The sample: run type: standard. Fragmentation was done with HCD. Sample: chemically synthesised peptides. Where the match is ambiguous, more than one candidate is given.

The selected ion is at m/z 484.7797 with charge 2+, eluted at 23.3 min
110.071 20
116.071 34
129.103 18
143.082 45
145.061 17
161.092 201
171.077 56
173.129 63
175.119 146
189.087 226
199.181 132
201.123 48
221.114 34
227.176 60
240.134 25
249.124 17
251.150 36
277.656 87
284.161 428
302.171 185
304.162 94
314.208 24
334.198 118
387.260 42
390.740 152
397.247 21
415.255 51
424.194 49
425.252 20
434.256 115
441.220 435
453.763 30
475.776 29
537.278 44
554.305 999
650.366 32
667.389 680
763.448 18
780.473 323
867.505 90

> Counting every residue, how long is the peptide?
It contains 8 residues.

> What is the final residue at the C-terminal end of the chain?
Residue: arginine (R).

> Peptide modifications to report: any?
The answer is no.

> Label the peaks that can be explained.
110.07 = imm(H); 161.09 = a2; 171.08 = b2-18; 173.13 = int. SL-28; 175.12 = y1; 189.09 = b2; 199.18 = int. LI-28; 201.12 = int. SL; 227.18 = int. LI; 251.15 = int. LH; 277.66 = y4(2+); 284.16 = b3-18; 302.17 = b3; 304.16 = y2; 314.21 = int. SLI; 334.20 = y5(2+); 387.26 = a4; 390.74 = y6(2+); 397.25 = b4-18; 415.26 = b4; 424.19 = y3-17; 425.25 = y7-18(2+); 434.26 = y7(2+); 441.22 = y3; 475.78 = p-18(2+); 537.28 = y4-17; 554.31 = y4; 650.37 = y5-17; 667.39 = y5; 763.45 = y6-17; 780.47 = y6; 867.51 = y7

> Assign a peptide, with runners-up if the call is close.
TSLILHER
P(correct): 0.99
Could also be: none found

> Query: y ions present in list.
y1, y2, y3, y4, y5, y6 and y7.

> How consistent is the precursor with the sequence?
A theoretical m/z of 484.7798 puts the error at -0.2 ppm.

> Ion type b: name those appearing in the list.
b2, b3 and b4.

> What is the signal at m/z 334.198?
For m/z 334.198, the assignment is y5(2+): the last 5 residues (ILHER), charge 2+.